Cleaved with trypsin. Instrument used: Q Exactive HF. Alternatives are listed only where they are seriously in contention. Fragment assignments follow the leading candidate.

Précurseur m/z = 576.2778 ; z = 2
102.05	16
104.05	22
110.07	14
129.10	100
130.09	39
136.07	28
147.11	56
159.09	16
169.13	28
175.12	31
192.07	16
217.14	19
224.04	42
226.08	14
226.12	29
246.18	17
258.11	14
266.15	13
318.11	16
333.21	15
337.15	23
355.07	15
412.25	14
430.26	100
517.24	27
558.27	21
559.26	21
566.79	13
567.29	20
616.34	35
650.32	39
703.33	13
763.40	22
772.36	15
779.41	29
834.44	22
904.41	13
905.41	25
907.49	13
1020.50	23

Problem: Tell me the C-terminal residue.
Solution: Arginine (R)

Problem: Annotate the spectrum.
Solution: y1 +R (175.12) | y5 (650.32) | y6 +L (763.40) | y7 +A (834.44) | y9 +GE (1020.50) | b3 +MGE (318.11) | E immonium (102.05) | M immonium (104.05) | Y immonium (136.07)

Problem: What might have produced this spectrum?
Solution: MGEALSQYPR
Probability correct: 0.99
Likely also present: ENKYWPSVK, charge 2, m/z 575.80; its peaks: y1 (147.11) | y2 (246.18) | y3 (333.21) | y4 (430.26) | y5 (616.34) | y6 (779.41) | b7 (905.41)